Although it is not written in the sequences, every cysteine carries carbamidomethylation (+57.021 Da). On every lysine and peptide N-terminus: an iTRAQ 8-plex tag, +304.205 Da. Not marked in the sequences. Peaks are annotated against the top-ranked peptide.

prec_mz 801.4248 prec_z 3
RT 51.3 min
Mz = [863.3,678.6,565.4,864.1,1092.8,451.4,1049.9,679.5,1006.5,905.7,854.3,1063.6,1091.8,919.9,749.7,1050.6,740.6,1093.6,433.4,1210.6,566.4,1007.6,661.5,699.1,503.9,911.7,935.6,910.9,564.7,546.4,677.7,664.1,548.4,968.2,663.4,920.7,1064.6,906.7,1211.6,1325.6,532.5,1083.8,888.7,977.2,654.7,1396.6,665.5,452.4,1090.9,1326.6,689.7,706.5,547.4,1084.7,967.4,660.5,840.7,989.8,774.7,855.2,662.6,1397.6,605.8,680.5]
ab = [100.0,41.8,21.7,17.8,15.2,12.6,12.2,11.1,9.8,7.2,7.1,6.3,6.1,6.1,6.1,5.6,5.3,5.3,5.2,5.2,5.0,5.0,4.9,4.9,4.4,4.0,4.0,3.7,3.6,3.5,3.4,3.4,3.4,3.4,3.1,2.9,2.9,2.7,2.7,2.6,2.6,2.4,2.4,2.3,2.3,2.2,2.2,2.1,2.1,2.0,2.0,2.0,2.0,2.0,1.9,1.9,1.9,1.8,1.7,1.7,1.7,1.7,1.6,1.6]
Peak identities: 451.4: y(1) +K, 565.4: y(2) +N, 678.6: y(3) +L, 905.7: y(5) +NI, 546.4: b(2) +QL, 935.6: b(5) +CDN, 1006.5: b(6) +A, 1063.6: b(7) +G, 1210.6: b(8) +F, 1325.6: b(9) +D, 663.4: b(9)++, 863.3: b(13)++, 548.4: y(2)-NH3, 888.7: y(5)-NH3, 452.4: y(1) isotope, 566.4: y(2) isotope, 679.5: y(3) isotope, 906.7: y(5) isotope, 1007.6: b(6) isotope, 1064.6: b(7) isotope, 1211.6: b(8) isotope, 1326.6: b(9) isotope
Top candidate: QLCDNAGFDATNILNK
ID confidence: almost certain
Runners-up: none
Mods: only the fixed ones
Intensity explained: 60%
Backbone bonds with an ion: 10 of 15
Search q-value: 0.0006
Protein match: T-complex protein 1 subunit eta (Cct7, A0A8I6AR12)
Position in protein: 448-463
Precursor neutral mass: 2401.253 Da
Stretches of unproven order: Q1-L2, C3-N5, A10-T11, N12-I13

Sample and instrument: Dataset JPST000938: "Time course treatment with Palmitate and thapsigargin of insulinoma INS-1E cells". Sample origin: Rattus rattus. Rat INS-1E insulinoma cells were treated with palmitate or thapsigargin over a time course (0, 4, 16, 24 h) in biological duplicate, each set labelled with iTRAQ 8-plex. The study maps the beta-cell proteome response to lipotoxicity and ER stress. Sample details: material: INS-1E insulinoma cells; strain: INS-1E. Protease: trypsin. The peptide ions were fragmented by CID; the mass spectrometer was LTQ Orbitrap Velos. Fragment tolerance: 0.5 m/z.